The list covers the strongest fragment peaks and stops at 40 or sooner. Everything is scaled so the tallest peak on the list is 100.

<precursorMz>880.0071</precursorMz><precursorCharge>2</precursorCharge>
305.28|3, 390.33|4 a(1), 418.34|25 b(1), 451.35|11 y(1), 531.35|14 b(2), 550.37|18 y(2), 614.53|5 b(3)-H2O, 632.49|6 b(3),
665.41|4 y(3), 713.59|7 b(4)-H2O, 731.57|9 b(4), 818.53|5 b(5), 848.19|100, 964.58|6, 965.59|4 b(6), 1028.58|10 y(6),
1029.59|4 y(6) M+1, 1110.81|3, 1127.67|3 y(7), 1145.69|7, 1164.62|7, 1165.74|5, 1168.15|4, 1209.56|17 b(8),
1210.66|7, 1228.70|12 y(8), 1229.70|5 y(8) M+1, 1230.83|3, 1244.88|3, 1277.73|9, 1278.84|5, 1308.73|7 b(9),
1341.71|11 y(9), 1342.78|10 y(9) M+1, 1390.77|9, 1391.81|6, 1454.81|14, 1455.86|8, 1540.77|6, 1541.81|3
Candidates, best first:
- [+304.2054]-IITVSM[+15.9949]EDVK[+304.2054] [0.99]
PTMs: an iTRAQ 8-plex tag on the N-terminus, oxidation on M6 and an iTRAQ 8-plex tag on K10 | Chemical formula: C63[13C]14H135N17[15N]2O24S | Calculated mass: 1758.0058 Da | Precursor mass error: -3.5 ppm | Intensity explained: 48% | Bond coverage: 9 of 9 | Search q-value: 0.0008 | Measured neutral mass: 1758.000 Da | Residues the ladder does not order: none

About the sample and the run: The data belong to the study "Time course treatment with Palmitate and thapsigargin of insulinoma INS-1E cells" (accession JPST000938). Species sampled: Rattus rattus. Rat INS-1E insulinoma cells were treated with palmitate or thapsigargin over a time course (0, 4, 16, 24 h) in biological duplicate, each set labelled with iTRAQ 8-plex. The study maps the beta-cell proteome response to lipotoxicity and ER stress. Sample conditions: material: INS-1E insulinoma cells; strain: INS-1E. The proteins underwent trypsin digestion. Peptides were fragmented with CID and the spectra were recorded on LTQ Orbitrap Velos. The fragment scans are low resolution (about ±0.5 m/z).